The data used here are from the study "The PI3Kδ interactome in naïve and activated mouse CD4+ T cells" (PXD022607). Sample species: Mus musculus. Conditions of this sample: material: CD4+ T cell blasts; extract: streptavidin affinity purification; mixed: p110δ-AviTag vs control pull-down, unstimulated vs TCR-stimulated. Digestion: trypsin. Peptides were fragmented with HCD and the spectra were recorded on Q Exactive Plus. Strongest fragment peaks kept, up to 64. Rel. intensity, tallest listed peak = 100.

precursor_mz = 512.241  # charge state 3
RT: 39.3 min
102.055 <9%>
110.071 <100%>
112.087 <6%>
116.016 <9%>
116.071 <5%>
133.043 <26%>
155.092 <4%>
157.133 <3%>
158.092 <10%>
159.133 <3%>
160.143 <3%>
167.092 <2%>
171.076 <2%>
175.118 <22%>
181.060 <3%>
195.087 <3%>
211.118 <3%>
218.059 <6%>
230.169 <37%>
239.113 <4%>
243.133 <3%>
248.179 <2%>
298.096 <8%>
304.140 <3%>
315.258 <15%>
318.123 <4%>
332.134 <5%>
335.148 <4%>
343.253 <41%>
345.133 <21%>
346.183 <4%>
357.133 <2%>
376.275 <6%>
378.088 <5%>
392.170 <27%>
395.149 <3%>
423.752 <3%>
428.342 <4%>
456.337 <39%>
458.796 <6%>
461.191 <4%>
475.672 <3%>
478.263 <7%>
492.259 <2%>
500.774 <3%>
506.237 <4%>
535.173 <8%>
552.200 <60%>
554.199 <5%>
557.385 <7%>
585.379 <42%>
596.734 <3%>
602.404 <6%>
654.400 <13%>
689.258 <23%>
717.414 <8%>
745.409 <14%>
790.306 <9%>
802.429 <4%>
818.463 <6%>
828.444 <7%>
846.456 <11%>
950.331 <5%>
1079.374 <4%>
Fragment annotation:
y1 +R 175.12
y2 +C(cam) 335.15
y3 +G 392.17
y4 +C(cam) 552.20
y5 +H 689.26
y5^2+ 345.13
y6 +T 790.31
y7 +C(cam) 950.33
y7^2+ 475.67
y8 +E 1079.37
y9^2+ +I 596.73
b1 +(tmt)-I 343.25
b2 +I 456.34
b3 +E 585.38
b4 +C(cam) 745.41
b5 +T 846.46
b6^2+ +H 492.26
y1-17 158.09
y2-17 318.12
y4-17 535.17
b5-18 828.44
a1 315.26
a2 428.34
a3 557.39
a4 717.41
a5 818.46
parent-18^3+ 506.24
internal TH-28 211.12
internal C(cam)G 218.06
internal TH 239.11
internal IE 243.13
internal HC(cam) 298.10
internal C(cam)GC(cam) 378.09
E immonium 102.06
H immonium 110.07
R-17 immonium 112.09
C(cam) immonium 133.04
intact tag 230.17
Candidates:
#1 (tmt)-IIEC(cam)THC(cam)GC(cam)R (99%)
Calculated mass: 1533.7053 Da | Explained intensity: 84% | Source protein: Protein BUD31 homolog (Bud31, Q6PGH1) | Protein positions: 131-140 | Precursor neutral mass: 1533.701 Da | Order not shown by the fragments: none